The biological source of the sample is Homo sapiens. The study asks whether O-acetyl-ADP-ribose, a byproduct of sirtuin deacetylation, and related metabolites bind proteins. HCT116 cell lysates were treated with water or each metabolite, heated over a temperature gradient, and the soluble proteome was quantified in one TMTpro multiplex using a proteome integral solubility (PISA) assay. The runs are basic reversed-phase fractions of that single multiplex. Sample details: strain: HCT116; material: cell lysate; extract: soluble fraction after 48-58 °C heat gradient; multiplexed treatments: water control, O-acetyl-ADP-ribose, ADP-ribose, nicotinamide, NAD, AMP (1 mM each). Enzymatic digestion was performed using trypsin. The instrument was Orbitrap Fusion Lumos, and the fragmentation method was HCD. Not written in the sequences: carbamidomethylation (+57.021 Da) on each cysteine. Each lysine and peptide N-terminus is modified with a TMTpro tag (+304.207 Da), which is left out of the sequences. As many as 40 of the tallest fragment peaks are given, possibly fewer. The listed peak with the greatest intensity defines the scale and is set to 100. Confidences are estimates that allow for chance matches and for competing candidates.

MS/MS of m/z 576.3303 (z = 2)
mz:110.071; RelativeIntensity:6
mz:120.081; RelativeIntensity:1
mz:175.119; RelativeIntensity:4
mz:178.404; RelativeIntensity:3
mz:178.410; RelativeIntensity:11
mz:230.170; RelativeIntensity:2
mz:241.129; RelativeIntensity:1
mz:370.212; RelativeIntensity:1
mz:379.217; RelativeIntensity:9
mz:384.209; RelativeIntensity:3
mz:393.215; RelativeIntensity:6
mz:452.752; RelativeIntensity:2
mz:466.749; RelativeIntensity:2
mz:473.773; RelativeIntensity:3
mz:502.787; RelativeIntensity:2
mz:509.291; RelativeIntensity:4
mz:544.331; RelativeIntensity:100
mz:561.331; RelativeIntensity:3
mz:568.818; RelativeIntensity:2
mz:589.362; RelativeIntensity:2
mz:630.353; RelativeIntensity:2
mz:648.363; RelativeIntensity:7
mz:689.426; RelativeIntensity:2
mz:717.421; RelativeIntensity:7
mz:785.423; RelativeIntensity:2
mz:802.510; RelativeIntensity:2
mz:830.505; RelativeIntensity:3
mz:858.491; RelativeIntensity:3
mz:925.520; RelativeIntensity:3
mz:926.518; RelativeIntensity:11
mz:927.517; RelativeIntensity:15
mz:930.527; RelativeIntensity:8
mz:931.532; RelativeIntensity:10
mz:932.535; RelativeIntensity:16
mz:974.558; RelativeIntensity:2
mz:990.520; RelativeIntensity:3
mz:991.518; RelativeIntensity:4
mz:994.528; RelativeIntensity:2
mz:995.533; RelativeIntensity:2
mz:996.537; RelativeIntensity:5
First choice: GLGGQLM[+15.9949]R
Assignment confidence: 90%
Elemental formula: C42[13C]7H87N13[15N]2O14S
Mass error: +0.6 ppm
From protein: Tubulin-specific chaperone D (TBCD, Q9BTW9)
Organism: Homo sapiens
Order not fixed by the main ion series: G1-G4
Labelled peaks:
175.12 → y1
544.33 → precursor-CH4SO(2+)
589.36 → b4
689.43 → a5
717.42 → b5
802.51 → a6
830.51 → b6